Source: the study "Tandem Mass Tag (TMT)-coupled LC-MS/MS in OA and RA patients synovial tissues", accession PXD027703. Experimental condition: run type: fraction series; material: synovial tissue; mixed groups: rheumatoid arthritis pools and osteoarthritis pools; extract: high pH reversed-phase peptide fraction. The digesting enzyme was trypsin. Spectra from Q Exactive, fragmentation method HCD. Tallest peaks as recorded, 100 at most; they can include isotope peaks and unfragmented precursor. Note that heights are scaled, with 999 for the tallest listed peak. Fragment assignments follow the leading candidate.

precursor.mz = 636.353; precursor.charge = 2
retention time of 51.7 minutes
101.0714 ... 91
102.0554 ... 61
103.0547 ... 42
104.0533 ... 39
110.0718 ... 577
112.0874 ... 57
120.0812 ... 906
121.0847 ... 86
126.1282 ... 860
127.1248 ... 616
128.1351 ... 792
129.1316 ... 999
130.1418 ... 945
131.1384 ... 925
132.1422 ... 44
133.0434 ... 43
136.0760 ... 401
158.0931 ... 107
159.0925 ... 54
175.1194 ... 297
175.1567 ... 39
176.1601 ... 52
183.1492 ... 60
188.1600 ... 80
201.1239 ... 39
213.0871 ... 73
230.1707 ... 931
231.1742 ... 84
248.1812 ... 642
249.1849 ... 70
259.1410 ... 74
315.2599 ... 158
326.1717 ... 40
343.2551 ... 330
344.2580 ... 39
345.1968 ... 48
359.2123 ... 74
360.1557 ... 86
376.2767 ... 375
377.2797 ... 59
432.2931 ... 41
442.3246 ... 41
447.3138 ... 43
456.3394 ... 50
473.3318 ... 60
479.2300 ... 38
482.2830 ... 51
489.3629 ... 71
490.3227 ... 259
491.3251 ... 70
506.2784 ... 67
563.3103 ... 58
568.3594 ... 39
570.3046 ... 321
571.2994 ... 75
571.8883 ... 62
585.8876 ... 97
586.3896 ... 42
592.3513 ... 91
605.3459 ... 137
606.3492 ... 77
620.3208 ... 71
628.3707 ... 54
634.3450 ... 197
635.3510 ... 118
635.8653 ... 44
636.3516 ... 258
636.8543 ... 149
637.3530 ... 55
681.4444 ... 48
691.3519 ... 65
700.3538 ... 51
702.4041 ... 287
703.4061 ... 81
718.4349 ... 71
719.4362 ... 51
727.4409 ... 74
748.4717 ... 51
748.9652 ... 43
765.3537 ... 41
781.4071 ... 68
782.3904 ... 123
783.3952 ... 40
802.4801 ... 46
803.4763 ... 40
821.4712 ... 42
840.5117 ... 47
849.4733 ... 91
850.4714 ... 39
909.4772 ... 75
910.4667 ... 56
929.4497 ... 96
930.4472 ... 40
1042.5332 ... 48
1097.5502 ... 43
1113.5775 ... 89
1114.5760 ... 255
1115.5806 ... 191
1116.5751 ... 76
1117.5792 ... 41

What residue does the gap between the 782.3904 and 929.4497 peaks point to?
The step is 147.0593; phenylalanine (F) has residue mass 147.0684 and matches it.

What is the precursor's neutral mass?
Take the m/z, subtract 1.00728, multiply what remains by 2, and you get 1270.691 Da.

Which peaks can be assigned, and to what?
ion	m/z
y1 +R	175.12
y4 +FFT	570.30
y6 +PD	782.39
y7 +F	929.45
b1 +(tmt)-L	343.26
b2 +F	490.32
b4 +PD	702.40
b5 +F	849.47
y1-NH3	158.09
y2-NH3	259.14
y6-NH3	765.35
a1	315.26
parent^2	636.35
int FPD	360.16
imm(R-NH3)	112.09
imm(F)	120.08
tag ion	230.17
reporter	126.13
reporter	127.12
reporter	128.14
reporter	129.13
reporter	130.14
reporter	131.14
imm(F) 13C	121.08
reporter 13C	132.14
tag ion 13C	231.17
b1 13C	344.26
b2 13C	491.33
parent^2 13C	636.85
parent^2 13C2	637.35
b4 13C	703.41
y6 13C	783.40
b5 13C	850.47
y7 13C	930.45

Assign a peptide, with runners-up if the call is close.
(tmt)-LFPDFFTR
Match confidence: secure
Next best: none

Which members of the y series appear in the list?
y1, y4, y6 and y7.

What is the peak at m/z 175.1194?
m/z 175.1194 is due to y1, that is, the last residue (R), charge 1+.